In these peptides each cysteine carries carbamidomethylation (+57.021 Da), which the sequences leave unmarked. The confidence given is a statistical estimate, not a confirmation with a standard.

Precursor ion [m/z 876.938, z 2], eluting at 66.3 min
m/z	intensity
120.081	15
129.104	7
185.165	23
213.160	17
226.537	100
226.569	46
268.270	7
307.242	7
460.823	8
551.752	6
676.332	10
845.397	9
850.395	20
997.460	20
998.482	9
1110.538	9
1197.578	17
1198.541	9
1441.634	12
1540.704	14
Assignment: IVVDESLFSSTSSPER (90%)
Calculated monoisotopic mass: 1751.8578 Da; Share of listed intensity explained: 43%; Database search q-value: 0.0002; Order not shown by the fragments: I1-V2, D4-E5, T11-R16
Assigned peaks: [(120.081, "immonium F"), (185.165, "a2"), (213.160, "b2"), (676.332, "y6"), (850.395, "y8"), (997.460, "y9"), (1110.538, "y10"), (1197.578, "y11"), (1441.634, "y13"), (1540.704, "y14")]

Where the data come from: The sample material stems from Fomitopsis pinicola. Protease used: trypsin. The peptides were measured on Orbitrap Exploris 480.